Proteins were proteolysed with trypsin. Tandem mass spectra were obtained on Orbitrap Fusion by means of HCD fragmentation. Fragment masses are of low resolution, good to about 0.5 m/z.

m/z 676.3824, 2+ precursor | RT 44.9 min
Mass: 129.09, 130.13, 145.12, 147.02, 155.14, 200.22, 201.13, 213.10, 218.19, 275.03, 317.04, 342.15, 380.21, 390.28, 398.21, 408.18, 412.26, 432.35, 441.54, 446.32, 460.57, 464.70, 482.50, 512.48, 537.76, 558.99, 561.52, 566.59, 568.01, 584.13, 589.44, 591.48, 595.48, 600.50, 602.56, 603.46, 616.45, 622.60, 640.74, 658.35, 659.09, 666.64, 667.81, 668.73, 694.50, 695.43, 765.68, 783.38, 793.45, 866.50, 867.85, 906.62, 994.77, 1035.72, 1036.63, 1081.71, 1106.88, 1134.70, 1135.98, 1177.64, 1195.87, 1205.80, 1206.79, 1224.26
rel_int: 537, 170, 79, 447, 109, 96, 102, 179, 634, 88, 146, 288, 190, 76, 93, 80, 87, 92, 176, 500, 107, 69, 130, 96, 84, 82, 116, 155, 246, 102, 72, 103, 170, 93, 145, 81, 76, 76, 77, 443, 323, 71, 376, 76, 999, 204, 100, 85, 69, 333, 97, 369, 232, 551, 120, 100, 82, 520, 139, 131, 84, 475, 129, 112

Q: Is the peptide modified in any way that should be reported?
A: No reportable modification.

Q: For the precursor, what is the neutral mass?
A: Computed: 1350.750 Da. Method: (m/z − 1.00728) × 2.

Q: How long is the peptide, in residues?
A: It contains 12 residues.

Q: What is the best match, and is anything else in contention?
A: RVPELVPDEVAK
Confidence: 99%

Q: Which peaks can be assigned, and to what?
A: y1+ (147.02), y2+ (218.19), y3+ (317.04), y4+ (446.32), y5+ (561.52), y6+ (658.35), y11+ (1195.87), b4+ (482.50), b5+ (595.48), b6+ (694.50), b8+ (906.62), b9+ (1035.72), b10+ (1134.70), b10++ (568.01), b11+ (1205.80), y2-H2O+ (200.22), y2-NH3+ (201.13), y11-H2O++ (589.44), a1+ (129.09), a6+ (666.64), y11-H2O+ or a11+ (1177.64), p-H2O++ (667.81), b6+ isotope (695.43), b9+ isotope (1036.63), b11+ isotope (1206.79)